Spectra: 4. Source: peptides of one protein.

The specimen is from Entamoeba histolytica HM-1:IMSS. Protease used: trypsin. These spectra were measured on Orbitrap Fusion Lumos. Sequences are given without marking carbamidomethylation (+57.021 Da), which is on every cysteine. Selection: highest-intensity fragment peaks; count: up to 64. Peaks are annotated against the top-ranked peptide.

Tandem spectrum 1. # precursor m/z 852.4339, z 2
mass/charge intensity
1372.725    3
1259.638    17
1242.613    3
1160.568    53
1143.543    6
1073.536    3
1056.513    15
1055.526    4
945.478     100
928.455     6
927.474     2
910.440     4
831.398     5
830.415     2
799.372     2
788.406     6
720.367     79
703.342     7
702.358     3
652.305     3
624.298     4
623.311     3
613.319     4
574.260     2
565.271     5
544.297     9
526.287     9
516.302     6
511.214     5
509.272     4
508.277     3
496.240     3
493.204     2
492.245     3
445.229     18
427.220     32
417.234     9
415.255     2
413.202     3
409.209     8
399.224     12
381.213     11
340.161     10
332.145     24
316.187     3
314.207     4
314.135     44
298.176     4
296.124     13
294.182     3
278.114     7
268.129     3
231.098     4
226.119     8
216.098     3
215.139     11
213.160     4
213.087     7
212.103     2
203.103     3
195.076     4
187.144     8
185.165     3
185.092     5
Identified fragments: {"y2": 294.182, "y3": 381.213, "y4": 509.272, "y5": 623.311, "y6": 720.367, "y8": 945.478, "y9": 1073.536, "y10": 1160.568, "y11": 1259.638, "y12": 1372.725, "b2": 231.098, "b3": 332.145, "b4": 445.229, "b5": 544.297, "y4-NH3": 492.245, "y6-H2O": 702.358, "y6-NH3": 703.342, "y7-H2O": 830.415, "y7-NH3": 831.398, "y8-H2O": 927.474, "y8-NH3": 928.455, "y9-H2O": 1055.526, "y9-NH3": 1056.513, "y10-NH3": 1143.543, "y11-NH3": 1242.613, "b2-H2O": 213.087, "b3-H2O": 314.135, "b4-H2O": 427.220, "b5-H2O": 526.287, "b6-H2O": 613.319, "a2": 203.103, "a4": 417.234, "a5": 516.302, "internal LV-CO": 185.165, "internal TL-CO": 187.144, "internal PN": 212.103, "internal LV": 213.160, "internal TL": 215.139, "internal SQ": 216.098, "internal QP": 226.119, "internal TTL-H2O": 298.176, "internal TLV": 314.207, "internal TTL": 316.187, "internal QPN": 340.161, "internal TTLV": 415.255, "internal PQPNQ": 565.271, "internal PNQSF": 574.260, "internal PQPNQS": 652.305}
First choice: ETTLVSQPQPNQSFK
Assignment confidence: confident
Not ruled out: none

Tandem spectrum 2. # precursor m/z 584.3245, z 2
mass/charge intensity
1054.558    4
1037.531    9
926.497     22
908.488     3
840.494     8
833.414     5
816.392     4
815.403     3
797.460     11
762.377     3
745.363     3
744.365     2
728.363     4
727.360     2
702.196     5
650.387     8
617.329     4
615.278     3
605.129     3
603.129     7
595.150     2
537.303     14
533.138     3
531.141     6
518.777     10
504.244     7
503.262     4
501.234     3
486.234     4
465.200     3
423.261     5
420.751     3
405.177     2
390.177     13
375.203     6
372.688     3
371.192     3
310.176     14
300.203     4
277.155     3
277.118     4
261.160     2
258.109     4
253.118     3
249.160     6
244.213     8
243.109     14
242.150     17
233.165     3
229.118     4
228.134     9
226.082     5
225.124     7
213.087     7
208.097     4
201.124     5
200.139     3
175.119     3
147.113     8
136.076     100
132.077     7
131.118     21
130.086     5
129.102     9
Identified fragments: {"y1": 147.113, "y2": 310.176, "y3": 423.261, "y4": 537.303, "y5": 650.387, "y6": 797.460, "y7": 926.497, "y8": 1054.558, "b2": 242.150, "b3": 371.192, "y1-H2O": 129.102, "y1-NH3": 130.086, "y7-H2O": 908.488, "y8-NH3": 1037.531, "y8-H2O^2+": 518.777, "b2-NH3": 225.124, "b4-NH3": 501.234, "b6-NH3": 728.363, "internal IN-CO": 200.139, "internal IN": 228.134, "internal FI-CO": 233.165, "internal IY-CO": 249.160, "internal QE": 258.109, "internal FI": 261.160, "internal EF": 277.118, "internal IY": 277.155, "internal FIN": 375.203, "internal QEF": 405.177, "internal EFIN": 504.244, "Y immonium": 136.076}
First choice: IQEFINIYK
Assignment confidence: confident
Not ruled out: none

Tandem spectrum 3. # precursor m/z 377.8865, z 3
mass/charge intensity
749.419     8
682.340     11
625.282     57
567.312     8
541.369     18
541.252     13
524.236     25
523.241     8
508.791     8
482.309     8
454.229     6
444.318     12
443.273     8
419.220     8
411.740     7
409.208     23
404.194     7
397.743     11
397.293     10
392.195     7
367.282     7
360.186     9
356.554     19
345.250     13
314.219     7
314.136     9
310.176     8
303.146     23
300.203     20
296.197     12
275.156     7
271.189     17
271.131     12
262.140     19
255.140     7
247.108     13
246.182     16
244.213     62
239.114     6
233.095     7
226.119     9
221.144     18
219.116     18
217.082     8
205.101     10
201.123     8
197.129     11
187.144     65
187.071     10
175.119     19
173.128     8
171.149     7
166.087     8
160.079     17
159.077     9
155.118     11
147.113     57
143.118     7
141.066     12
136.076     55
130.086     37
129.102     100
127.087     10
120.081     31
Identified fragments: {"y1": 147.113, "y2": 246.182, "y3": 345.250, "y3^2+": 173.128, "y4": 444.318, "y5": 541.369, "y5^2+": 271.189, "y8^2+": 443.273, "b2": 247.108, "y1-H2O": 129.102, "y1-NH3": 130.086, "a2": 219.116, "prec-CH4SO^3+": 356.554}
First choice: M[Oxidation]VTDKPVVVK
Assignment confidence: confident
Not ruled out: none

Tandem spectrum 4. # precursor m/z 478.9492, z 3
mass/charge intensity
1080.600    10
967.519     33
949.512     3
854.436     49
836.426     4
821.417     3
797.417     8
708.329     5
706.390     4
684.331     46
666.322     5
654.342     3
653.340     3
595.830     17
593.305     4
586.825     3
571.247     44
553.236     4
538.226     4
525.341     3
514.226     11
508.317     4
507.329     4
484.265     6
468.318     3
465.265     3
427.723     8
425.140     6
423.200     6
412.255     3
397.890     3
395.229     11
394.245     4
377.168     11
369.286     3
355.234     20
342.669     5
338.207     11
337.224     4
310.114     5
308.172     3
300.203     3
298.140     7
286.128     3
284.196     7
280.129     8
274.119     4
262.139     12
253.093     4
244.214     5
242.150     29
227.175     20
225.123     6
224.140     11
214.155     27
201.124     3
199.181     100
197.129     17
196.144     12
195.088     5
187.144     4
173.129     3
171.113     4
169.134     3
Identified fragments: {"y2": 262.139, "y3": 377.168, "y4": 514.226, "y5": 571.247, "y5^2+": 286.128, "y6": 684.331, "y6^2+": 342.669, "y7": 797.417, "y8": 854.436, "y8^2+": 427.723, "y9": 967.519, "y9^2+": 484.265, "y10": 1080.600, "b2": 227.175, "b3": 355.234, "b4": 468.318, "y5-H2O": 553.236, "y6-H2O": 666.322, "y8-H2O": 836.426, "y9-H2O": 949.512, "y11-H2O^2+": 595.830, "b3-H2O": 337.224, "b3-NH3": 338.207, "a2": 199.181, "internal LG": 171.113, "internal GH": 195.088, "internal IQ-CO": 214.155, "internal IQ": 242.150, "internal HD": 253.093, "internal LLG": 284.196, "internal LGH": 308.172, "internal GHD": 310.114, "internal QLLG": 412.255, "internal LGHD": 423.200, "internal GHDD": 425.140}
First choice: LIQLLGILGHDDK
Assignment confidence: confident
Not ruled out: none

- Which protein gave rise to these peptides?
  AP-1 complex subunit gamma (EHI_196890, C4LVA7).

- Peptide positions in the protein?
  LIQLLGILGHDDK (246-258), IQEFINIYK (539-547), ETTLVSQPQPNQSFK (613-627), MVTDKPVVVK (806-815).

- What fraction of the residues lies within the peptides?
  Of 837 residues, they cover 47 (6%).